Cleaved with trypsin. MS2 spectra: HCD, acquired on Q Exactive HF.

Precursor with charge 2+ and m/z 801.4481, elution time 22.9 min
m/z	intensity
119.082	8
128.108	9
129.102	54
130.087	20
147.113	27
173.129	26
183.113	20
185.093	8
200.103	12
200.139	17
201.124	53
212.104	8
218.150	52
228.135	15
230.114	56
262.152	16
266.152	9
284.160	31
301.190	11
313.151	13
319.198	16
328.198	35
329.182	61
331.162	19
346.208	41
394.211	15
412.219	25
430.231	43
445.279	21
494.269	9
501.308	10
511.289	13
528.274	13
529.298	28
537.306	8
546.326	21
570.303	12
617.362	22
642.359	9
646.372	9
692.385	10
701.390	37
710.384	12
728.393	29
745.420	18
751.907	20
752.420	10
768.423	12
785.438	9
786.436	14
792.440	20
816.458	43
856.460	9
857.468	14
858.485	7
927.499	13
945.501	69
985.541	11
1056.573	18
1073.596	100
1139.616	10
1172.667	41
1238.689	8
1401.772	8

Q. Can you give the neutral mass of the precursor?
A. By the relation M = (m/z − 1.00728) × 2, M is 1600.882 Da.

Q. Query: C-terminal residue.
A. Lysine, written K.

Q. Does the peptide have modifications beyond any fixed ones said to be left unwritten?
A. No modifications to list.

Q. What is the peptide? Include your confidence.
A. {"VTTQVKEAQATVQAK": 0.99}

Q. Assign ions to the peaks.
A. {"y1": 147.113, "y2": 218.150, "y3": 346.208, "y4": 445.279, "y5": 546.326, "y6": 617.362, "y7": 745.420, "y8": 816.458, "y9": 945.501, "y10": 1073.596, "y10++": 537.306, "y11": 1172.667, "y13": 1401.772, "y13++": 701.390, "y14++": 751.907, "b2": 201.124, "b4": 430.231, "b5": 529.298, "b7": 786.436, "b8": 857.468, "b9": 985.541, "b10": 1056.573, "b14++": 728.393, "y1-H2O": 129.102, "y1-NH3": 130.087, "y2-H2O": 200.139, "y3-H2O": 328.198, "y3-NH3": 329.182, "y9-H2O": 927.499, "y13-H2O++": 692.385, "b2-H2O": 183.113, "b3-H2O": 284.160, "b4-H2O": 412.219, "b5-H2O": 511.289, "b7-H2O": 768.423, "b11-H2O": 1139.616, "b11-H2O++": 570.303, "a2": 173.129, "prec-H2O++": 792.440, "int(AQ)": 200.103, "int(TQ-H2O)": 212.104, "int(QV)": 228.135, "int(TQ)": 230.114, "int(TTQ-H2O)": 313.151, "int(TTQ)": 331.162}